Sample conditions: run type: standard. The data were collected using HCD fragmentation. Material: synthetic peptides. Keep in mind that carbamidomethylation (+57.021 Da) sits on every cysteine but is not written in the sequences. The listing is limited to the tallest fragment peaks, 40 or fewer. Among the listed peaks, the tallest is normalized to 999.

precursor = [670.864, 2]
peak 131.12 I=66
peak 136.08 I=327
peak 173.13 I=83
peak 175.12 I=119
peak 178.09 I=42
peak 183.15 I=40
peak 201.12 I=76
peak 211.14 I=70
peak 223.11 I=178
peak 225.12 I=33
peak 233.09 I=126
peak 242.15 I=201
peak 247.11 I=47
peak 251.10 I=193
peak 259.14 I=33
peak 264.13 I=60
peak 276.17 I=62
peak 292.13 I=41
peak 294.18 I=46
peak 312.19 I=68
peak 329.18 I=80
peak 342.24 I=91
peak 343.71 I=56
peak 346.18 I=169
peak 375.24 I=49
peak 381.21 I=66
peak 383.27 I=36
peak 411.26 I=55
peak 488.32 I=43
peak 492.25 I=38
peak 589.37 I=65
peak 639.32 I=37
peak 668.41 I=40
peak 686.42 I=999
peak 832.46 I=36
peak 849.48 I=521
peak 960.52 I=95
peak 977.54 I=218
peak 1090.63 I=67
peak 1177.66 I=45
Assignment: YSLQYPTLVTR
Probability: 99%
Alternative assignments: -
Theoretical neutral mass: 1339.7136 Da
Matched intensity: 89%
Bond coverage: 10 of 10
Neutral mass: 1339.713 Da
What each peak is:
- 136.08: immonium Y
- 173.13: internal SL-CO
- 175.12: y_1
- 201.12: internal SL
- 223.11: a_2
- 233.09: b_2-H2O
- 242.15: internal LQ
- 251.10: b_2
- 259.14: y_2-NH3
- 264.13: internal QY-CO
- 276.17: y_2
- 292.13: internal QY
- 294.18: internal PTL-H2O
- 312.19: internal PTL
- 329.18: internal SLQ
- 343.71: y_6 2+
- 346.18: b_3-H2O
- 375.24: y_3
- 411.26: internal PTLV
- 488.32: y_4
- 492.25: b_4
- 589.37: y_5
- 668.41: y_6-H2O
- 686.42: y_6
- 832.46: y_7-NH3
- 849.48: y_7
- 960.52: y_8-NH3
- 977.54: y_8
- 1090.63: y_9
- 1177.66: y_10